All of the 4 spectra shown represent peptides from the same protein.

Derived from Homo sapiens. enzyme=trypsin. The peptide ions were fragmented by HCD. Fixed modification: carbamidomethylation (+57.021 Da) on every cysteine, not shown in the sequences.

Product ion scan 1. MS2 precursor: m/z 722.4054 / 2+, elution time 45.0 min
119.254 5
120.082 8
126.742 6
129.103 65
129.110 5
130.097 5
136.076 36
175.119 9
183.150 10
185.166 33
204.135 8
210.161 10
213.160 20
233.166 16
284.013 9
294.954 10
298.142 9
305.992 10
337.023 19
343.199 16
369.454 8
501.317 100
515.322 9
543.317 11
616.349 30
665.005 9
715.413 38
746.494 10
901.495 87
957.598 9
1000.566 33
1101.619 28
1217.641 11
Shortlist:
  KVDTVWVN[+0.9840]VGGLR - 0.99
Ions assigned:
119.254 5 ?
120.082 8 ?
126.742 6 ?
129.103 65 ?
129.110 5 ?
130.097 5 ?
136.076 36 ?
175.119 9 y1+
183.150 10 ?
185.166 33 ?
204.135 8 ?
210.161 10 b2-H2O+
213.160 20 ?
233.166 16 ?
284.013 9 ?
294.954 10 ?
298.142 9 ?
305.992 10 ?
337.023 19 ?
343.199 16 b3+
369.454 8 ?
501.317 100 y5+
515.322 9 a5+
543.317 11 b5+
616.349 30 y6+
665.005 9 ?
715.413 38 y7+
746.494 10 ?
901.495 87 y8+
957.598 9 ?
1000.566 33 y9+
1101.619 28 y10+
1217.641 11 ?

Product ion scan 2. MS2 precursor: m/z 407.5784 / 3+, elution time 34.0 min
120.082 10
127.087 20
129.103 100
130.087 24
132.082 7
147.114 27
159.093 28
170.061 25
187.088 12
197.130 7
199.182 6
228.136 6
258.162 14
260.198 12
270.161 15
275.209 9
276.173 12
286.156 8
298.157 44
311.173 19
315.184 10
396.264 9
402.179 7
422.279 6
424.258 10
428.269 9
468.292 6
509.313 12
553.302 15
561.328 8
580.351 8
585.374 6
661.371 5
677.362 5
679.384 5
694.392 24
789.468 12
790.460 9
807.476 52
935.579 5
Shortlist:
  VWKINASFKK - 0.99
Ions assigned:
120.082 10 immonium F
127.087 20 ?
129.103 100 y1-H2O+
130.087 24 y1-NH3+
132.082 7 ?
147.114 27 y1+
159.093 28 immonium W
170.061 25 ?
187.088 12 ?
197.130 7 ?
199.182 6 ?
228.136 6 internal-IN
258.162 14 a2+
260.198 12 ?
270.161 15 ?
275.209 9 y2+
276.173 12 internal-FK
286.156 8 b2+
298.157 44 ?
311.173 19 ?
315.184 10 internal-WK
396.264 9 ?
402.179 7 ?
422.279 6 y3+
424.258 10 ?
428.269 9 internal-WKI
468.292 6 y8++
509.313 12 y4+
553.302 15 ?
561.328 8 y9++
580.351 8 y5+
585.374 6 ?
661.371 5 ?
677.362 5 y6-NH3+
679.384 5 ?
694.392 24 y6+
789.468 12 y7-H2O+
790.460 9 y7-NH3+
807.476 52 y7+
935.579 5 y8+

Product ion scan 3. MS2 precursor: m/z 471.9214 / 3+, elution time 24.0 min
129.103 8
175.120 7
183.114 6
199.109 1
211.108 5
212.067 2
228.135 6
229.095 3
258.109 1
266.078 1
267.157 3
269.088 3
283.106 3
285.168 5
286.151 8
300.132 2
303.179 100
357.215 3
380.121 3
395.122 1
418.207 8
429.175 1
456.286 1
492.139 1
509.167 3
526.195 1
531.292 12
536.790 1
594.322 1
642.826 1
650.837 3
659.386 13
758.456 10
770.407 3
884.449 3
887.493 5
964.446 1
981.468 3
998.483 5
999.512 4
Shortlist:
  INNGQEVKIDQR - 0.99
Ions assigned:
129.103 8 ?
175.120 7 y1+
183.114 6 ?
199.109 1 ?
211.108 5 b2-NH3+
212.067 2 ?
228.135 6 b2+
229.095 3 internal-NN
258.109 1 internal-QE
266.078 1 ?
267.157 3 ?
269.088 3 ?
283.106 3 ?
285.168 5 y2-H2O+
286.151 8 y2-NH3+
300.132 2 internal-NGQ
303.179 100 y2+
357.215 3 internal-EVK
380.121 3 ?
395.122 1 ?
418.207 8 y3+
429.175 1 internal-NGQE
456.286 1 internal-VKID
492.139 1 ?
509.167 3 ?
526.195 1 ?
531.292 12 y4+
536.790 1 y9++
594.322 1 ?
642.826 1 ?
650.837 3 y11++
659.386 13 y5+
758.456 10 y6+
770.407 3 ?
884.449 3 ?
887.493 5 y7+
964.446 1 ?
981.468 3 ?
998.483 5 ?
999.512 4 ?

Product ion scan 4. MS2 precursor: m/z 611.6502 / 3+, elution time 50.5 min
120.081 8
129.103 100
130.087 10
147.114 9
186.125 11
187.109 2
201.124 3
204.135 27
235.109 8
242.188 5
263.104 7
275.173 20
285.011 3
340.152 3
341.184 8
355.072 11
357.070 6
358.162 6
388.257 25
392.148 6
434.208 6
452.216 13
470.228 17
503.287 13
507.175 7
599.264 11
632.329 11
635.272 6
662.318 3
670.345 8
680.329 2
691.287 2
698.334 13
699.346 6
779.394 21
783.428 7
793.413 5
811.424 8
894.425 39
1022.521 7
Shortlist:
  [-17.0265]-QTKEEVLKDFEDLAGK - 0.99
Ions assigned:
120.081 8 immonium F
129.103 100 y1-H2O+
130.087 10 y1-NH3+
147.114 9 y1+
186.125 11 y2-H2O+
187.109 2 y2-NH3+
201.124 3 ?
204.135 27 y2+
235.109 8 internal-DF-CO
242.188 5 internal-LK
263.104 7 internal-DF
275.173 20 y3+
285.011 3 ?
340.152 3 internal-EEV-H2O
341.184 8 b3+
355.072 11 ?
357.070 6 ?
358.162 6 internal-EEV
388.257 25 y4+
392.148 6 internal-DFE
434.208 6 ?
452.216 13 b4-H2O+
470.228 17 b4+
503.287 13 y5+
507.175 7 internal-DFED
599.264 11 b5+
632.329 11 y6+
635.272 6 ?
662.318 3 ?
670.345 8 a6+
680.329 2 b6-H2O+
691.287 2 ?
698.334 13 b6+
699.346 6 ?
779.394 21 y7+
783.428 7 a7+
793.413 5 b7-H2O+
811.424 8 b7+
894.425 39 y8+
1022.521 7 y9+

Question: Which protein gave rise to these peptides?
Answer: tRNA (guanine(6)-N(2))-methyltransferase THUMP3 (THUMPD3, Q9BV44).

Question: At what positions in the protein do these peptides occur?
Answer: QTKEEVLKDFEDLAGK (108-123), VWKINASFKK (132-141), INNGQEVKIDQR (158-169), KVDTVWVNVGGLR (464-476).

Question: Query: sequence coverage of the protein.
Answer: Out of 507 residues, 51; that is 10%.